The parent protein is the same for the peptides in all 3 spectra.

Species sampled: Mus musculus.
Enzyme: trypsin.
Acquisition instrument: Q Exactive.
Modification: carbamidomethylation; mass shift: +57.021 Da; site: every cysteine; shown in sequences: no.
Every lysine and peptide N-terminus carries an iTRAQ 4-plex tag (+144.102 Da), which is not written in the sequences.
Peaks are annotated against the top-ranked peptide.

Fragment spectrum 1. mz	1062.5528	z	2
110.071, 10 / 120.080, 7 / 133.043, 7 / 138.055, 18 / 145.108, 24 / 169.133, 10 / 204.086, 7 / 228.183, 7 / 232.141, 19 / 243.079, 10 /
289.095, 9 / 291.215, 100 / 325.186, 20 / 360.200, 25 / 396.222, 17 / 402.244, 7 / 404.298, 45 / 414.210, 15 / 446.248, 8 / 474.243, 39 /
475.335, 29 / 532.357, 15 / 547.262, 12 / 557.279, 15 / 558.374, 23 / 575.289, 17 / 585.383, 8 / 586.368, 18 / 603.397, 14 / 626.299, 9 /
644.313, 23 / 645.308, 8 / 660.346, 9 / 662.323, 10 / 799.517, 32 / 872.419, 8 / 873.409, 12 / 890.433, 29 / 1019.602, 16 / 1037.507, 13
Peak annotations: y1+ 291.215 | y2+ 404.298 | y3+ 475.335 | y4+ 603.397 | y6+ 799.517 | b1+ 232.141 | b2+ 360.200 | b3+ 474.243 | b4+ 575.289 | b5+ 662.323 | b7+ 890.433 | b8+ 1037.507 | y4-H2O+ 585.383 | y4-NH3+ 586.368 | b4-H2O+ 557.279 | b5-H2O+ 644.313 | b7-H2O+ 872.419 | b7-NH3+ 873.409 | a3+ 446.248 | int CQ 289.095 | int QPV 325.186 | int PVQA 396.222 | F immonium 120.080 | C(cam) immonium 133.043 | cleaved tag 145.108
Candidate: SQNTSLDFCQPVQAIK (confident)

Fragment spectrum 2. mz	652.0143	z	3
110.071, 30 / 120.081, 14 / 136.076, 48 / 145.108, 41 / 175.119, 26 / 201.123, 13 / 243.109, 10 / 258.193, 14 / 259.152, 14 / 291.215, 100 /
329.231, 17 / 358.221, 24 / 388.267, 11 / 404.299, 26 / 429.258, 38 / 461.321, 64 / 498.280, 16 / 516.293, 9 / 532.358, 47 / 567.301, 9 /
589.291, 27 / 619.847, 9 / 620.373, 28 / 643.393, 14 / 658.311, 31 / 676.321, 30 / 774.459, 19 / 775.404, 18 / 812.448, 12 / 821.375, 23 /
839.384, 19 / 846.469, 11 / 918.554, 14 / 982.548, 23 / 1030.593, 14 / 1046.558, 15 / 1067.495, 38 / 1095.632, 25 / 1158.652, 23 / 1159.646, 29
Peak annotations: y1+ 291.215 | y2+ 404.299 | y3+ 461.321 | y4+ 532.358 | y6+ 774.459 | b1+ 259.152 | b2+ 358.221 | b3+ 429.258 | b4+ 589.291 | b5+ 676.321 | b6+ 839.384 | b8+ 1067.495 | y5-NH3+ 643.393 | b5-H2O+ 658.311 | b6-H2O+ 821.375 | int NQ 243.109 | Y immonium 136.076 | cleaved tag 145.108
Candidate: NVACSYLDINQAGLK (confident)

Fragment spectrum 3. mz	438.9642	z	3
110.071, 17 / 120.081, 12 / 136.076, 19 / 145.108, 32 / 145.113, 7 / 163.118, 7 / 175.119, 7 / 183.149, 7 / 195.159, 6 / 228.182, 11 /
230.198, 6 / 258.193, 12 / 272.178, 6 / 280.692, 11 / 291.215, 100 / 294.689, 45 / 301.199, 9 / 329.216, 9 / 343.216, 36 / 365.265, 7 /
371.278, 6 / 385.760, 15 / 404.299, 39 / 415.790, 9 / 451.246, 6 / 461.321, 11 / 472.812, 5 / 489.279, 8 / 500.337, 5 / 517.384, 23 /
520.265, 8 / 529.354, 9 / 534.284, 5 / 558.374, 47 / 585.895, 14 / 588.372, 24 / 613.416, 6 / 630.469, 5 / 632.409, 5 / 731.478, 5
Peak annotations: y1+ 291.215 | y2+ 404.299 | y3+ 517.384 | y4+ 630.469 | b3+ 588.372 | b3++ 294.689 | b4++ 343.216 | cleaved tag 145.108
Candidate: KGNPLLLK (confident)

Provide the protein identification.
Spermatogenesis-associated protein 32 (Spata32, Q8C5V0).

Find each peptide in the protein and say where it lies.
SQNTSLDFCQPVQAIK (218-233), NVACSYLDINQAGLK (266-280), KGNPLLLK (313-320).

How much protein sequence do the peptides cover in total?
They account for 39 of the protein's 334 residues (12%).